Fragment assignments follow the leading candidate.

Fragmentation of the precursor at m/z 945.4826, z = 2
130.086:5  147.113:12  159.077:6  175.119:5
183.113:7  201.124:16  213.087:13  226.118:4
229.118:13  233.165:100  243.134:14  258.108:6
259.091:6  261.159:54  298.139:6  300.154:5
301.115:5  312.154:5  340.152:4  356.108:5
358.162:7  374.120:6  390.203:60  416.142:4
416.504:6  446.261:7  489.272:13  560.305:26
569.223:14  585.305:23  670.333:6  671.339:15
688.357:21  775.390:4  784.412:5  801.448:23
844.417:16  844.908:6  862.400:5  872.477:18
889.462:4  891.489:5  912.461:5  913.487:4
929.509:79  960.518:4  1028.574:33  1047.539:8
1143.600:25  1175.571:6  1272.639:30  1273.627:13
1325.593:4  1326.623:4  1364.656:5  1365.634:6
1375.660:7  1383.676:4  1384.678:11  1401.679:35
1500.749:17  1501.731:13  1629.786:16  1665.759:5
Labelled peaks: 147.113 -> y1, 446.261 -> y3, 560.305 -> y4, 688.357 -> y5, 801.448 -> y6, 872.477 -> y7, 929.509 -> y8, 1028.574 -> y9, 1143.600 -> y10, 1272.639 -> y11, 1401.679 -> y12, 1500.749 -> y13, 1629.786 -> y14, 261.159 -> b2, 390.203 -> b3, 489.272 -> b4, 130.086 -> y1-NH3, 671.339 -> y5-NH3, 784.412 -> y6-NH3, 1383.676 -> y12-H2O, 1384.678 -> y12-NH3, 233.165 -> a2, 201.124 -> int EV-CO, 229.118 -> int EV, 243.134 -> int IE, 259.091 -> int EE, 300.154 -> int E(cam)L, 301.115 -> int NE(cam), 340.152 -> int EVE-H2O, 356.108 -> int EED-H2O, 358.162 -> int EVE, 374.120 -> int EED
ID: FIEVEEDVGALQNE(cam)LK 0.75
Measured neutral mass: 1888.951 Da

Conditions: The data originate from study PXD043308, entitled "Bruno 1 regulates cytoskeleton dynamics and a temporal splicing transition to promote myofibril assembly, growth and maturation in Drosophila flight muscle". Derived from Drosophila melanogaster. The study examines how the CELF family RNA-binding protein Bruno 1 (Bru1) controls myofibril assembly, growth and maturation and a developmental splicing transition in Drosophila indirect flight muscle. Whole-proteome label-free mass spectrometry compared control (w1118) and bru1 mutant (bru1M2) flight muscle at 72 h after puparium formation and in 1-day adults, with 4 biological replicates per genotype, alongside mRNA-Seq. The peptides result from digestion with trypsin. Fragmentation by HCD; spectra measured on Q Exactive HF.